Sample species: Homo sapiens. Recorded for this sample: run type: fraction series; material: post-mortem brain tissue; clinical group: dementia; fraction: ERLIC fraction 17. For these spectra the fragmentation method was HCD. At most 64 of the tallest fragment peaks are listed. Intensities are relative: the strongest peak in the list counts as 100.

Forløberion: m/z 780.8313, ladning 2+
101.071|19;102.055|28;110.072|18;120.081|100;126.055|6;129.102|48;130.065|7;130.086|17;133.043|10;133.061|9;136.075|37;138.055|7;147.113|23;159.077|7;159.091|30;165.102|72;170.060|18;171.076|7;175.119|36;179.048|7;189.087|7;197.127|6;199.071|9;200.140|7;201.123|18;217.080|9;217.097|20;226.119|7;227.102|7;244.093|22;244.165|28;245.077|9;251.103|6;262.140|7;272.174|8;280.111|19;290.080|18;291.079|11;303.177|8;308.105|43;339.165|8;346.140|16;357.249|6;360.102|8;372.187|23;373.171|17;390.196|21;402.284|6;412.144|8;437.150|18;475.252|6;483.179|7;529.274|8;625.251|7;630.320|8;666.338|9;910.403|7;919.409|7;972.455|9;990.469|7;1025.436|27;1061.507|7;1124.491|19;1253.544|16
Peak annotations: 147.113 [y1]; 262.140 [y2]; 390.196 [y3]; 666.338 [y5]; 910.403 [y7]; 1025.436 [y8]; 1124.491 [y9]; 1253.544 [y10]; 308.105 [b2]; 437.150 [b3]; 129.102 [y1-H2O]; 130.086 [y1-NH3]; 372.187 [y3-H2O]; 373.171 [y3-NH3]; 280.111 [a2]; 360.102 [internal DED]; 101.071 [imm(Q)]; 102.055 [imm(E)]; 120.081 [imm(F)]; 133.043 [imm(C(cam))]; 136.075 [imm(Y)]
Best match: FC[Carbamidomethyl]EVDEDYIQDK
Estimated confidence: 99%
PTMs: carbamidomethylation on C2 | Formula: C67H97N15O26S | Precursor error: +2.0 ppm | Bonds covered: 8 of 11 | Measured neutral mass: 1559.648 Da